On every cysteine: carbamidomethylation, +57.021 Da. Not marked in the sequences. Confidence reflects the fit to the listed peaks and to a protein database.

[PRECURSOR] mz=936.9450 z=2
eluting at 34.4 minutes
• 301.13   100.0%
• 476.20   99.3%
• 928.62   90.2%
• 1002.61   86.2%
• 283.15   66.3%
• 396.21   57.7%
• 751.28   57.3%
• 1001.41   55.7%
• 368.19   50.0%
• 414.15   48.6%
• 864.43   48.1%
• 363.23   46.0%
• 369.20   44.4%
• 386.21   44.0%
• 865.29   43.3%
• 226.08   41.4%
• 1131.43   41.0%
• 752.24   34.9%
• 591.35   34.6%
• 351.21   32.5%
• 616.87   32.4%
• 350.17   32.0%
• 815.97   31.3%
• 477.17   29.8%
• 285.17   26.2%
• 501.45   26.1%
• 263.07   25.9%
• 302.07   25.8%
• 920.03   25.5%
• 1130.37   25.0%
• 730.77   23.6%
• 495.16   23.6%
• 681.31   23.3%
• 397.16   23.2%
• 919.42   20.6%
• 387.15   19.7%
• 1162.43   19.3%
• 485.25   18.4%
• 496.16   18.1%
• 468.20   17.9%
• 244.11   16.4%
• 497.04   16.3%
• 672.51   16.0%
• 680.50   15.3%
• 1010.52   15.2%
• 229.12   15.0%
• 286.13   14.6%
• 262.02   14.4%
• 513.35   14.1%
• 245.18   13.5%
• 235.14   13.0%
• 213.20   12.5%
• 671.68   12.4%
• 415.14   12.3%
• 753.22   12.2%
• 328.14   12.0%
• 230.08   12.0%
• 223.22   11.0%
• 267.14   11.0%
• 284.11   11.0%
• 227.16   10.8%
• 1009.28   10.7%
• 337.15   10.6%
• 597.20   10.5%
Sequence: ENGLVETEHICDITSR
Reliability: very high, 99%
Modified residues: only the fixed ones
Elemental formula: C76H125N23O30S
Calculated monoisotopic mass: 1871.8683 Da
Precursor error: +3.8 ppm
Cleavages seen: 12 of 15
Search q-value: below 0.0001
From protein: ATP phosphoribosyltransferase (hisG, O34520)
Neutral mass: 1871.875 Da
Residues the ladder does not order: E1-N2, E6-T7, S15-R16
Fragment assignments: b(2)-H2O+ at 226.08, b(2)+ at 244.11, y(2)+ at 262.02, b(3)-H2O+ at 283.15, b(3)+ at 301.13, y(3)+ at 363.23, a(4)+ at 386.21, b(4)-H2O+ at 396.21, b(4)+ at 414.15, b(4)+ isotope at 415.14, y(4)+ at 476.20, y(4)+ isotope at 477.17, a(5)+ at 485.25, b(5)-H2O+ at 495.16, y(8)++ at 501.45, b(5)+ at 513.35, y(5)+ at 591.35, y(6)+ at 751.28, y(6)+ isotope at 752.24, y(7)+ at 864.43, y(8)+ at 1001.41, b(9)+ at 1009.28, y(9)+ at 1130.37

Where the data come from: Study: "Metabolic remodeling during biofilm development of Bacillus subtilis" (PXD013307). The sample was obtained from Bacillus subtilis subsp. subtilis NCIB 3610 = ATCC 6051 = DSM 10. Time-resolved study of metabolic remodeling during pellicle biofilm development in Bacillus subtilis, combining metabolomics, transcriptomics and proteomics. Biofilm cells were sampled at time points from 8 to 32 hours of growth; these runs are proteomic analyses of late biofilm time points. The sample: strain: NCIB 3610; material: pellicle biofilm cells; time: 32 h. Digestion was done with trypsin. The method of fragmentation was HCD. The fragment scans are low resolution (about ±0.5 m/z).